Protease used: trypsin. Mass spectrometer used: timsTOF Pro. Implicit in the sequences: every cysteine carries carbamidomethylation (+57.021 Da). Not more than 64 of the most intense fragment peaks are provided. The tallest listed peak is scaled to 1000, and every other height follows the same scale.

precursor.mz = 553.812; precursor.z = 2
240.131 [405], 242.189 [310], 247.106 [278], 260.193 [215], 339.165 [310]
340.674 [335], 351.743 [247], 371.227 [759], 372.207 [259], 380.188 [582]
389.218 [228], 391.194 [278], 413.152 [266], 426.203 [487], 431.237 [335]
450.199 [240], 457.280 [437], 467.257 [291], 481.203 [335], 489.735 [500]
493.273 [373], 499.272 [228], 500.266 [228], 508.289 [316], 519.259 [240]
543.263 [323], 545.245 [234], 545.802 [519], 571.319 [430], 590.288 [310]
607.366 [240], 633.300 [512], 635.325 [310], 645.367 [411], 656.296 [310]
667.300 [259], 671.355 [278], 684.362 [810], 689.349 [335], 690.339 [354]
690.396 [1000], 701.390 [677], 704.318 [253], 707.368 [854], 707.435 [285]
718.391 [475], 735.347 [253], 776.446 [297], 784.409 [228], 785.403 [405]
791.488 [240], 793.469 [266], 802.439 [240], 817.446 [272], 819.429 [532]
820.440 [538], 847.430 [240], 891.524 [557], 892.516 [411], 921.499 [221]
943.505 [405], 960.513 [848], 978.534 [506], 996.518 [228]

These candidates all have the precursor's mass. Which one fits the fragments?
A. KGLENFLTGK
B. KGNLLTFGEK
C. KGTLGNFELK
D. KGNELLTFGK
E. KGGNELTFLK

Best fit: C

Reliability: 0.99
Identified fragments:
a7+ 690.396
y6+ 707.368
b9+ 960.513
y3-H2O+ 371.227
y7+ 820.440
a8+ 819.429
y9+ 978.534
b7+ 718.391
b5+ 457.280
b6+ 571.319
b9-NH3+ 943.505
y6-NH3+ 690.339
y6-H2O+ 689.349
y3-NH3+ 372.207
y7-H2O+ 802.439
b8+ 847.430
y8+ 921.499
y2+ 260.193